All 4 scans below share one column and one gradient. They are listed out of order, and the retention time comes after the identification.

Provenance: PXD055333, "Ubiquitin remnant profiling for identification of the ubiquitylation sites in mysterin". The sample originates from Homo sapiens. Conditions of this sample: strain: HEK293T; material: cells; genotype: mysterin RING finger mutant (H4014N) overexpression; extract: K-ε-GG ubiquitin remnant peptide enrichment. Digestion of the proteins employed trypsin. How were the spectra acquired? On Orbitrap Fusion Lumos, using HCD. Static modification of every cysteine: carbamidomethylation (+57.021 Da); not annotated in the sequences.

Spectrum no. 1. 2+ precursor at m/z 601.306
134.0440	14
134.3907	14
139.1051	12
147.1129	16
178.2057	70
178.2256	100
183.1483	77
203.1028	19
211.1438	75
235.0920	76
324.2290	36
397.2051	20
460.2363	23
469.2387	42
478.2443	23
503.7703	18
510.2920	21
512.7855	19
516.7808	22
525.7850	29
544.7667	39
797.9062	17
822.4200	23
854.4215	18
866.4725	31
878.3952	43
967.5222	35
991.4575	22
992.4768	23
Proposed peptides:
#1 LPLGEK[+114.0429]NTTD (almost certain)
Identified fragments:
y1	134.0440
y2	235.0920
y7	878.3952
y8	991.4575
y9++	544.7667
b2	211.1438
b3	324.2290
b5	510.2920
b7	866.4725
b8	967.5222
b9-H2O++	525.7850
a2	183.1483
int(TT)	203.1028
int(PLGE)	397.2051
Eluted at 45.5 min

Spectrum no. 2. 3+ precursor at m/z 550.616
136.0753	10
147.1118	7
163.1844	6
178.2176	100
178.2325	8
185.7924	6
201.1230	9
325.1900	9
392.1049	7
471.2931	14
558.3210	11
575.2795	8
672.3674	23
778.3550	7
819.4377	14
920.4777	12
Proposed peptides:
#1 INEMK[+114.0429]TFNSPNLK (almost certain)
Identified fragments:
y1	147.1118
y4	471.2931
y5	558.3210
y6	672.3674
y7	819.4377
y8	920.4777
Eluted at 53.7 min

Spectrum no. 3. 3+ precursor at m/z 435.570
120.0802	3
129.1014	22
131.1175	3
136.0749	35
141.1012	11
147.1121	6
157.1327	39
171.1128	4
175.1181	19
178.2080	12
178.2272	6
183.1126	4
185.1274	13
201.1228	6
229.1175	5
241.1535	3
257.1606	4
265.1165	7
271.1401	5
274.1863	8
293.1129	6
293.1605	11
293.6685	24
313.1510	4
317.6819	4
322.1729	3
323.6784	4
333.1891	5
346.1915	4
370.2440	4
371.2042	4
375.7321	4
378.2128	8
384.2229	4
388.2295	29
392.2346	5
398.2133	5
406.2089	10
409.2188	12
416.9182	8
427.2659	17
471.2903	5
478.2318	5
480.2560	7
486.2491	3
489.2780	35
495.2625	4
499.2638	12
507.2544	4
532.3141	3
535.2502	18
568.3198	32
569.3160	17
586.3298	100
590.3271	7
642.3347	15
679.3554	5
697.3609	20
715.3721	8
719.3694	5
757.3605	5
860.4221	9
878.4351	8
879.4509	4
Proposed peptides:
#1 ALK[+114.0429]YEPTNVR (almost certain)
Identified fragments:
y1	175.1181
y2	274.1863
y3	388.2295
y4	489.2780
y5	586.3298
y5++	293.6685
y6	715.3721
y7	878.4351
b2	185.1274
b3	427.2659
b4	590.3271
b5	719.3694
y2-NH3	257.1606
y3-NH3	371.2042
y5-H2O	568.3198
y6-H2O	697.3609
y7-H2O	860.4221
b8-H2O++	507.2544
a2	157.1327
int(YE-CO)	265.1165
int(YE)	293.1129
int(PTN)	313.1510
int(K[+114.0429]Y-CO)	378.2128
int(K[+114.0429]Y)	406.2089
int(K[+114.0429]YE)	535.2502
Imm-Y	136.0749
Eluted at 43.6 min

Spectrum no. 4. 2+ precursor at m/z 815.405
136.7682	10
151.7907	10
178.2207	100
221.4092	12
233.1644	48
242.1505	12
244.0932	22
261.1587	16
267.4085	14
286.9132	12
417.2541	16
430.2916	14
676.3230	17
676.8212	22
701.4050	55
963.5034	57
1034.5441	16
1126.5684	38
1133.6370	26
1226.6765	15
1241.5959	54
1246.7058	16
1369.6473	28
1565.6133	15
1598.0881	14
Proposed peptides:
#1 FLQDYFDGNLK[+114.0429]R (almost certain)
Identified fragments:
y2	417.2541
y5	701.4050
y7	963.5034
y8	1126.5684
y9	1241.5959
y10	1369.6473
b2	261.1587
y10-H2O++	676.3230
y10-NH3++	676.8212
a2	233.1644
int(LQ)	242.1505
int(QD)	244.0932
Eluted at 68.2 min